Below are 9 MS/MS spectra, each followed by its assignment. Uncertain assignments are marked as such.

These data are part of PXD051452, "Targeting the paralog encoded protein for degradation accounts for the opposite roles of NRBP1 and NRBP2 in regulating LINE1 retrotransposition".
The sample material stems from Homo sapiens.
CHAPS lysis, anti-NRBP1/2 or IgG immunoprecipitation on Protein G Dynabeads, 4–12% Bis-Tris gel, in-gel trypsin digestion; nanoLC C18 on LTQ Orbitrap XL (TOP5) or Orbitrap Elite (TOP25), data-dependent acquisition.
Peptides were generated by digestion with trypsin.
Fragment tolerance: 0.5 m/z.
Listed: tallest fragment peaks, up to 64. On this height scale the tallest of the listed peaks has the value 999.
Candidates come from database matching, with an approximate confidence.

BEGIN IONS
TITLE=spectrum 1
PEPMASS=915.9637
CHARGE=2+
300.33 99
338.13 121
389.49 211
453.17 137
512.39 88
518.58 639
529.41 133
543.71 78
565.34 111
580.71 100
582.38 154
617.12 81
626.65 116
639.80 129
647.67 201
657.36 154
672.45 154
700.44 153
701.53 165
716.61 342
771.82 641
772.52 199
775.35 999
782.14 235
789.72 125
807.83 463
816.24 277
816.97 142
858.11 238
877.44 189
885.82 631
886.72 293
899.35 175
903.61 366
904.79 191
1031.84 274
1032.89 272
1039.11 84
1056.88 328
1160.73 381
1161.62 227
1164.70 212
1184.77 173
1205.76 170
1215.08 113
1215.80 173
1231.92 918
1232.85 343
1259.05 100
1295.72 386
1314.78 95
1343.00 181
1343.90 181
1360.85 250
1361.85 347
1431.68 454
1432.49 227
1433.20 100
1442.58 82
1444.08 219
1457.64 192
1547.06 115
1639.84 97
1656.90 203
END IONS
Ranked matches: {"SLAQAEAEKQKEEAE[Methyl]R": "75%", "SLAQAEAEKQKEE[Methyl]AER": "10%"}
The peaks do not settle the modification site.
Taxon: Homo sapiens
Precursor neutral mass: 1829.913 Da
Assigned peaks under the best match: 389.49 (y3), 518.58 (y4), 647.67 (y5), 775.35 (y6), 903.61 (y7), 1031.84 (y8), 1160.73 (y9), 1231.92 (y10), 1360.85 (y11), 1431.68 (y12), 716.61 (y12 2+), 816.24 (y14 2+), 1056.88 (b10), 1184.77 (b11), 1656.90 (b15), 300.33 (y2-H2O), 582.38 (b6-H2O), 1295.72 (b12-H2O), 1639.84 (b15-NH3), 904.79 (y7 isotope), 1161.62 (y9 isotope), 1232.85 (y10 isotope), 1432.49 (y12 isotope)

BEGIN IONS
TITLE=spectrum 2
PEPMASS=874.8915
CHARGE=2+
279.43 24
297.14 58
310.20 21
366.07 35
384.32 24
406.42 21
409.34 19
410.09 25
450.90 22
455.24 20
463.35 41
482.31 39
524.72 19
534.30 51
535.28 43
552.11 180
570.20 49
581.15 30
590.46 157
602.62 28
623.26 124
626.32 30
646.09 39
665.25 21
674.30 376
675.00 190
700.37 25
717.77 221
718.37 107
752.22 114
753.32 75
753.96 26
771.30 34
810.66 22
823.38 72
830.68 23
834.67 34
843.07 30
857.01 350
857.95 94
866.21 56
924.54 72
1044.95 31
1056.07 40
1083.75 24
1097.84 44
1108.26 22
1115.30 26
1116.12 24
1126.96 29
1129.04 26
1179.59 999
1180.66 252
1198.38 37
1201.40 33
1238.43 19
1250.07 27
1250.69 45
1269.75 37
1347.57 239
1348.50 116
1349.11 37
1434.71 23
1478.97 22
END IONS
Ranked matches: {"ENASPAPGTTAEE[Methyl]AM[Oxidation]SR": "85%"}
Monoisotopic mass: 1747.7683 Da
Precursor error: +0.1 ppm
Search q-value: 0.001
Taxon: Homo sapiens
Precursor neutral mass: 1747.768 Da
Assigned peaks: 409.34 (y3), 623.26 (y5), 752.22 (y6), 823.38 (y7), 924.54 (y8), 1179.59 (y11), 590.46 (y11 2+), 1250.69 (y12), 1347.57 (y13), 674.30 (y13 2+), 1434.71 (y14), 717.77 (y14 2+), 570.20 (b6), 1269.75 (b13), 297.14 (b3-H2O), 384.32 (b4-H2O), 482.31 (b5-NH3), 552.11 (b6-H2O), 1180.66 (y11 isotope), 1348.50 (y13 isotope)

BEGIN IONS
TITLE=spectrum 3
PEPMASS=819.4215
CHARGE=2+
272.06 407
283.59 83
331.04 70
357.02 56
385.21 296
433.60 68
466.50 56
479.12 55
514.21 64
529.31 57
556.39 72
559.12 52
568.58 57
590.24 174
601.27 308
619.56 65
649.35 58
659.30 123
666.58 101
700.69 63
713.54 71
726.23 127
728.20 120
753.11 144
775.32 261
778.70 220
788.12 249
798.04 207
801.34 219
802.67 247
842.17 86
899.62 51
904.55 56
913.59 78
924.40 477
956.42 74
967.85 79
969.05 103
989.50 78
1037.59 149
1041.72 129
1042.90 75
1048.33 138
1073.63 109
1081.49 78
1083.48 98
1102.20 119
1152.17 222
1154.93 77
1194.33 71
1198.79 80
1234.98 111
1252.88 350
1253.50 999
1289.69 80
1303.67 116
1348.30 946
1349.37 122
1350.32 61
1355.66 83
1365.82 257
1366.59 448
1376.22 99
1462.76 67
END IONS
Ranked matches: {"[Delta:H(2)C(2)]-IADQFLGAM[Oxidation]YTLPR": "90%"}
Monoisotopic mass: 1636.8283 Da
Precursor error: +0.1 ppm
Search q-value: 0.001
Taxon: Homo sapiens
Precursor neutral mass: 1636.828 Da
Assigned peaks: 272.06 (y2), 385.21 (y3), 649.35 (y5), 924.40 (y8), 1037.59 (y9), 601.27 (b5), 989.50 (b9), 1253.50 (b11), 1366.59 (b12)

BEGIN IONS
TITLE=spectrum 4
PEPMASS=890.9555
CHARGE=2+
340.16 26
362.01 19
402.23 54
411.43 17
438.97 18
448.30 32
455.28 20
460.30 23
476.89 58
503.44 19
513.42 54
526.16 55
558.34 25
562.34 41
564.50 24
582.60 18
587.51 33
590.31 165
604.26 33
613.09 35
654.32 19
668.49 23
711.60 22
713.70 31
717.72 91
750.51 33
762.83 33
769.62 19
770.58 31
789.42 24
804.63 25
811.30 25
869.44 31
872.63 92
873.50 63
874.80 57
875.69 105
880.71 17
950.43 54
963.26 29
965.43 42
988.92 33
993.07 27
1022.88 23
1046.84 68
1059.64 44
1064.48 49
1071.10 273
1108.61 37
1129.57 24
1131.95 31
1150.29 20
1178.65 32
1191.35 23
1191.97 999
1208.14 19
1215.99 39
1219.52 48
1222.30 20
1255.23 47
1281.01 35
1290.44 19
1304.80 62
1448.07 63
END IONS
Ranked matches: {"DAM[Oxidation]E[Methyl]LPDYVLLTATAK": "35%"}
Precursor neutral mass: 1779.896 Da
Assigned peaks: 604.26 (y6), 717.72 (y7), 1191.97 (y11), 1304.80 (y12), 590.31 (b5), 965.43 (b8), 1064.48 (b9), 562.34 (a5)

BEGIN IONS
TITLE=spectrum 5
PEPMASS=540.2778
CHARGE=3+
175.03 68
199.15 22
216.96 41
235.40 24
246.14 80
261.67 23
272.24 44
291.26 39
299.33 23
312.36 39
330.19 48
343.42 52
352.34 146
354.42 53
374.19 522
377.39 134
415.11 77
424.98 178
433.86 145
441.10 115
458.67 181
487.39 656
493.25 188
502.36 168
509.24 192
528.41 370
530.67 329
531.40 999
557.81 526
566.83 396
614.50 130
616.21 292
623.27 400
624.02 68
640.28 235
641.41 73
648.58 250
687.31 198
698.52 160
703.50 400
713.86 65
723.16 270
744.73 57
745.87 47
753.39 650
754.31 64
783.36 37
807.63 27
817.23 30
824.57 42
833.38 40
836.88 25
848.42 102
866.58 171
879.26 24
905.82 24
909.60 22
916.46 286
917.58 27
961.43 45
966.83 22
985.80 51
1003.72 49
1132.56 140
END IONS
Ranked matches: {"[Delta:H(2)C(2)]-ARQEELYSELQAR": "70%"}
Precursor neutral mass: 1617.812 Da
Assigned peaks: 175.03 (y1), 246.14 (y2), 374.19 (y3), 487.39 (y4), 616.21 (y5), 703.50 (y6), 352.34 (y6 2+), 866.58 (y7), 433.86 (y7 2+), 640.28 (b5), 753.39 (b6), 377.39 (b6 2+), 916.46 (b7), 458.67 (b7 2+), 502.36 (b8 2+), 1132.56 (b9), 566.83 (b9 2+), 623.27 (b10 2+), 687.31 (b11 2+), 723.16 (b12 2+), 848.42 (y7-H2O), 424.98 (y7-H2O 2+), 557.81 (b9-H2O 2+), 614.50 (b10-H2O 2+), 493.25 (b4-H2O or b8-H2O 2+), 641.41 (b5 isotope), 754.31 (b6 isotope), 917.58 (b7 isotope)

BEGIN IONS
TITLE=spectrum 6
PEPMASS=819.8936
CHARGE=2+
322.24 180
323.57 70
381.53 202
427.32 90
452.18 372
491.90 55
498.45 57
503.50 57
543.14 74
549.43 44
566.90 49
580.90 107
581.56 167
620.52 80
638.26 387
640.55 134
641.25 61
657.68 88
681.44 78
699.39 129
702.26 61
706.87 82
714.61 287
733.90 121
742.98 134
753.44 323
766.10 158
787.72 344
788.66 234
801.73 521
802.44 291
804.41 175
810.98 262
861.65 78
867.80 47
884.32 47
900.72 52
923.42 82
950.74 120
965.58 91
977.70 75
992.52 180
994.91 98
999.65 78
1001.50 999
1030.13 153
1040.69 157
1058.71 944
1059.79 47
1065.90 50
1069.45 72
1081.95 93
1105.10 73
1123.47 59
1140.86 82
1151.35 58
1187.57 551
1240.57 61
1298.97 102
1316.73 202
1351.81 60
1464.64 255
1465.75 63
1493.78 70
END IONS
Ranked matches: {"[Delta:H(2)C(2)]-AGPAEEGPSGPM[Oxidation]EVLR": "75%", "[Delta:H(2)C(2)]-AGPAEEGP[Oxidation]SGPMEVLR": "10%", "[Delta:H(2)C(2)]-AGPAEEGPSGP[Oxidation]MEVLR": "5%"}
The peaks do not settle the modification site.
Taxon: Homo sapiens
Precursor neutral mass: 1637.773 Da
Assigned peaks under the best match: 1001.50 (y9), 1058.71 (y10), 1187.57 (y11), 1316.73 (y12), 742.98 (y14 2+), 452.18 (b5), 638.26 (b7), 1123.47 (b12), 1464.64 (b15), 733.90 (y14-H2O 2+), 804.41 (b9-H2O), 810.98 (precursor-H2O 2+), 1059.79 (y10 isotope), 1465.75 (b15 isotope)

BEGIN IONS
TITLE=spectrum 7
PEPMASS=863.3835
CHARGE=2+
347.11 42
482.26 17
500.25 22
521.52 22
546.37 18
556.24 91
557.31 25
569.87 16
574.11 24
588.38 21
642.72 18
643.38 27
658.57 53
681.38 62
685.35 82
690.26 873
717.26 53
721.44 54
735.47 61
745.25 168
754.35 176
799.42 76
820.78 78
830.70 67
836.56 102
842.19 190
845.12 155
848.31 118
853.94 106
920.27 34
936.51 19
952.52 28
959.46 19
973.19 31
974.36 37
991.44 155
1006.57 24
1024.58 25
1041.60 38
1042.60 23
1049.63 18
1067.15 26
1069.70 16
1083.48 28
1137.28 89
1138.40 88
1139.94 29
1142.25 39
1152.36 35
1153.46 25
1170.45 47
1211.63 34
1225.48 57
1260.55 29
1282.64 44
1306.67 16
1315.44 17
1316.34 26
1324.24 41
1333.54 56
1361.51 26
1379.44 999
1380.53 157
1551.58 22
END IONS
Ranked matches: {"FAQPGSFE[Methyl]YEYAM[Oxidation]R": "90%"}
Monoisotopic mass: 1724.7505 Da
Precursor error: +1.2 ppm
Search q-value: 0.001
Taxon: Homo sapiens
Precursor neutral mass: 1724.752 Da
Assigned peaks: 556.24 (y4), 685.35 (y5), 848.31 (y6), 991.44 (y7), 1225.48 (y9), 1282.64 (y10), 1379.44 (y11), 690.26 (y11 2+), 754.35 (y12 2+), 347.11 (b3), 588.38 (b6), 735.47 (b7), 1041.60 (b9), 1170.45 (b10), 1333.54 (b11), 1551.58 (b13), 974.36 (y7-NH3), 1361.51 (y11-H2O), 745.25 (y12-H2O 2+), 717.26 (b7-H2O), 1152.36 (b10-H2O), 1315.44 (b11-H2O), 557.31 (y4 isotope), 1042.60 (b9 isotope), 1380.53 (y11 isotope)

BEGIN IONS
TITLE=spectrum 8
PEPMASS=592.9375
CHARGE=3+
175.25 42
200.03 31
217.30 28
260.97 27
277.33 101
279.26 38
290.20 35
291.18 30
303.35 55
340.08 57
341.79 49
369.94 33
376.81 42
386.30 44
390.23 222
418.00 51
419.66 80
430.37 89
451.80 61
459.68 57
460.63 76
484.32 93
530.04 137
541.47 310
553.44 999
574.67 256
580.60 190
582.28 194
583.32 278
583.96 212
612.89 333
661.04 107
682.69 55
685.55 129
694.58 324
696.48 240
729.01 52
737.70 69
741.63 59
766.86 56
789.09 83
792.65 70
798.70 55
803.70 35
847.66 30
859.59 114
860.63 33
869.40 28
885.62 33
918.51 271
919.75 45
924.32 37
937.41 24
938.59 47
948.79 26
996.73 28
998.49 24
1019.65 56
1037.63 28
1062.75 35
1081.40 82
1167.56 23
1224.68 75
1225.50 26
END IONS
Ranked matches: {"FAQHGTFEYE[Methyl]YSQR": "90%"}
Monoisotopic mass: 1775.7903 Da
Precursor error: +0.2 ppm
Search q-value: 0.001
Taxon: Homo sapiens
Precursor neutral mass: 1775.791 Da
Assigned peaks: 175.25 (y1), 303.35 (y2), 390.23 (y3), 553.44 (y4), 277.33 (y4 2+), 696.48 (y5), 859.59 (y6), 430.37 (y6 2+), 484.32 (b4), 918.51 (b8), 1081.40 (b9), 1224.68 (b10), 612.89 (b10 2+), 694.58 (b11 2+), 685.55 (b11-H2O 2+), 541.47 (b9 2+ or b5), 860.63 (y6 isotope), 1225.50 (b10 isotope)

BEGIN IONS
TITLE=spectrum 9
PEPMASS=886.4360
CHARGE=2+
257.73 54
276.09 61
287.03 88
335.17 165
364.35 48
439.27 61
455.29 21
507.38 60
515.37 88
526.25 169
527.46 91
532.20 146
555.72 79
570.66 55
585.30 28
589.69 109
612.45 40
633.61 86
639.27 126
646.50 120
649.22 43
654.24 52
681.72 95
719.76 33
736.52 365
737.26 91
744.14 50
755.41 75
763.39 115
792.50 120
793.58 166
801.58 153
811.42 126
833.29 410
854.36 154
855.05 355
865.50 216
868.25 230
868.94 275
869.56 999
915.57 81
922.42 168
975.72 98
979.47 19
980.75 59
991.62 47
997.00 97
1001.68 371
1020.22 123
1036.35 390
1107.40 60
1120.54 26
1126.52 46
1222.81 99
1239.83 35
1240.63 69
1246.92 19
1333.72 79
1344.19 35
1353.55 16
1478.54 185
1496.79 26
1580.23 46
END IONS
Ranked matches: {"[Delta:H(2)C(2)]-SAFSNLFGGEPLSYTR": "90%"}
Monoisotopic mass: 1770.8577 Da
Precursor error: -0.1 ppm
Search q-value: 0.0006
Taxon: Homo sapiens
Precursor neutral mass: 1770.857 Da
Assigned peaks: 276.09 (y2), 439.27 (y3), 526.25 (y4), 639.27 (y5), 736.52 (y6), 865.50 (y7), 922.42 (y8), 979.47 (y9), 1126.52 (y10), 1239.83 (y11), 646.50 (b6), 793.58 (b7), 1036.35 (b10), 1333.72 (b13), 1496.79 (b14), 515.37 (b5-H2O), 833.29 (b8-NH3), 1478.54 (b14-H2O)